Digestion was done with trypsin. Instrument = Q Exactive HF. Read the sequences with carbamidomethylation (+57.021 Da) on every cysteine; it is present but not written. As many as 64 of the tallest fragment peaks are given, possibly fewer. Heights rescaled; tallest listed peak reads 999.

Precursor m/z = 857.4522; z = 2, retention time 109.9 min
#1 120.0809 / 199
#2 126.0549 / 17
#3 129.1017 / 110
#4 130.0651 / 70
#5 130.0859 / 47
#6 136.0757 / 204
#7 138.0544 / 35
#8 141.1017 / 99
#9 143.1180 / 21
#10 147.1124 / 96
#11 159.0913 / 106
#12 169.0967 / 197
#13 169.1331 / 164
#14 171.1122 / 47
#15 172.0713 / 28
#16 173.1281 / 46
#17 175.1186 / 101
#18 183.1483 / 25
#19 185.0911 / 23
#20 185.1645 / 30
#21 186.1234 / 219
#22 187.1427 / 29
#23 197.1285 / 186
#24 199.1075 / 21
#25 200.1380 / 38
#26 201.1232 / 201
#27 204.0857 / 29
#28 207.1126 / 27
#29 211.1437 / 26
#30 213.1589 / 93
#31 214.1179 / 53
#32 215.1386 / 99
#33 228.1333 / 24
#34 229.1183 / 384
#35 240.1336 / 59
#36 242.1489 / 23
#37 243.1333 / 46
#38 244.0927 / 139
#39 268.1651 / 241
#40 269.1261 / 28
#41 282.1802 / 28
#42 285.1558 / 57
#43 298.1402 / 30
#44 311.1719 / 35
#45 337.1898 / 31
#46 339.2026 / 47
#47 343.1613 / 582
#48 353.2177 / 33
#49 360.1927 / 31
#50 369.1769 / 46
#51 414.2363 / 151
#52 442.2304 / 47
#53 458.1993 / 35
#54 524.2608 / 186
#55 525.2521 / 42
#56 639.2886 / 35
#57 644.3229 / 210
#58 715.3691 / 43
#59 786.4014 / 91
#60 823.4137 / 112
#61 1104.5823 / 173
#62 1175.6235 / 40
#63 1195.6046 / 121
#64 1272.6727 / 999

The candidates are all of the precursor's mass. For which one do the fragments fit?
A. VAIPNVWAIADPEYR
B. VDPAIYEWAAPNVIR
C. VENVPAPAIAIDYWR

VENVPAPAIAIDYWR (C). Per candidate, the matched b and y ions number 2 for A, 1 for B and 10 for C.

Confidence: confident, 99%
Assignments:
136.0757	immonium Y
141.1017	internal PA-CO
159.0913	immonium W
169.0967	internal PA
169.1331	internal VP-CO
175.1186	y1+
186.1234	internal NV-CO
197.1285	internal VP
201.1232	a2+
214.1179	internal NV
229.1183	b2+
240.1336	internal APA
244.0927	internal EN
268.1651	internal VPA
282.1802	internal PAI
311.1719	internal NVP
337.1898	internal PAPA
343.1613	b3+
353.2177	internal APAI
414.2363	a4+
442.2304	b4+
524.2608	y3+
639.2886	y4+
823.4137	y6+
1104.5823	y9+
1175.6235	y10+
1272.6727	y11+